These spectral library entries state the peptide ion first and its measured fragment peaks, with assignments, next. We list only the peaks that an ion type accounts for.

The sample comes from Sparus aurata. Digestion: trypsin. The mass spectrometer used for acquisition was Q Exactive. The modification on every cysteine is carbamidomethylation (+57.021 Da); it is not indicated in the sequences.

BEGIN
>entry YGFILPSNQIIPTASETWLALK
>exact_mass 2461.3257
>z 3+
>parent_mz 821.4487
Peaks
(171.112, 14%) "int PT-CO"
(181.097, 12%) "int PT-H2O"
(199.108, 7%) "int PT"
(221.092, 16%) "b2"
(243.109, 11%) "int NQ"
(260.196, 10%) "y2"
(299.135, 6%) "int PSN"
(318.181, 14%) "int GFI"
(331.234, 12%) "y3"
(368.160, 36%) "b3"
(427.193, 46%) "int PSNQ"
(431.265, 13%) "int GFIL"
(453.249, 19%) "a4"
(481.245, 24%) "b4"
(486.221, 10%) "int PTASE"
(540.278, 45%) "int PSNQI"
(566.333, 14%) "a5"
(594.328, 21%) "b5"
(608.830, 9%) "y11++"
(630.396, 9%) "y5"
(653.358, 27%) "int PSNQII"
(731.443, 14%) "y6"
(947.520, 16%) "y8"
(1003.486, 11%) "b9-NH3"
(1018.557, 19%) "y9"
(1020.512, 28%) "b9"
(1119.602, 17%) "y10"
(1133.604, 14%) "b10"
(1198.649, 8%) "y11-H2O"
(1216.656, 100%) "y11"
(1329.735, 9%) "y12"
END
ID confidence: almost certain, 99%

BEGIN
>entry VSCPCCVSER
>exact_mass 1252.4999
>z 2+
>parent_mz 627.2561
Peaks
(102.055, 7%) "immonium E"
(133.043, 54%) "immonium C(cam)"
(159.113, 9%) "a2"
(175.119, 18%) "y1"
(187.107, 9%) "b2"
(189.086, 11%) "int SE-CO"
(217.081, 10%) "int SE"
(248.069, 9%) "int SC"
(258.090, 9%) "int CP"
(329.127, 46%) "b3-H2O"
(391.194, 16%) "y3"
(454.191, 53%) "y7++"
(490.263, 16%) "y4"
(525.203, 12%) "y8-H2O++"
(534.206, 13%) "y8++"
(534.707, 15%) "y8++ isotope"
(650.290, 23%) "y5"
(810.322, 15%) "y6"
(907.374, 100%) "y7"
END
ID confidence: almost certain, 99%